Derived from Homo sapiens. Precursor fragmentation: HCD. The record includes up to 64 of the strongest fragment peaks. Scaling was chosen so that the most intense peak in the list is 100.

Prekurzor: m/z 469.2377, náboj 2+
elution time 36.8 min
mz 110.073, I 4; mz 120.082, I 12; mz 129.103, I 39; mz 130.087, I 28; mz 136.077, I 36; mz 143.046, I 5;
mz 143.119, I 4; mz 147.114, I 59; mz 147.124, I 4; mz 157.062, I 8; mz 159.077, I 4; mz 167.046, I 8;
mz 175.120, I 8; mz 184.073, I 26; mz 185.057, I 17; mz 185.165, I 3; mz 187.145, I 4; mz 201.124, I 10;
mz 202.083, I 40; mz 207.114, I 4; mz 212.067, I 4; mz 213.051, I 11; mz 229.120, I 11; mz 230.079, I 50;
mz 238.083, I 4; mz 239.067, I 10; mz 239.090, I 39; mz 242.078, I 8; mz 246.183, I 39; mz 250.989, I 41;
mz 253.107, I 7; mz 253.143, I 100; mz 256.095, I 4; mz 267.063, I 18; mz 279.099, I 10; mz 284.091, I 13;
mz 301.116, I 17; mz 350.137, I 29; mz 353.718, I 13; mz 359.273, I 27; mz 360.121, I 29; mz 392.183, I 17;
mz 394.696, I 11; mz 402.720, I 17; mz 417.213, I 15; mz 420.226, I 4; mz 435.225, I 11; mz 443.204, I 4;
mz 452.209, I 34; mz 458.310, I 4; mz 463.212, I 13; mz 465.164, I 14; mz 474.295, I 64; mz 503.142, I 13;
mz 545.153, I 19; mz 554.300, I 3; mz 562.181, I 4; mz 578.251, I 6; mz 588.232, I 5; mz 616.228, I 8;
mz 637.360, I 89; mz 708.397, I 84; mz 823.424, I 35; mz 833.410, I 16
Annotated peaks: [(129.10, "y1-H2O"), (130.09, "y1-NH3"), (136.08, "immonium Y"), (147.11, "y1"), (201.12, "internal-DI-CO"), (202.08, "a2"), (212.07, "b2-H2O"), (213.05, "b2-NH3"), (229.12, "internal-DI"), (230.08, "b2"), (246.18, "y2"), (279.10, "internal-YD"), (284.09, "b3-NH3"), (301.12, "b3"), (350.14, "internal-DAY"), (392.18, "internal-YDI"), (465.16, "internal-DAYD"), (474.30, "y4"), (562.18, "b5-NH3"), (637.36, "y5"), (708.40, "y6"), (823.42, "y7")]
Likeliest peptide: NDAYDIVK, probability 0.50 or NDAYDLVK, probability 0.50
The I/L forms fit the peaks equally well.
Measured neutral mass: 936.461 Da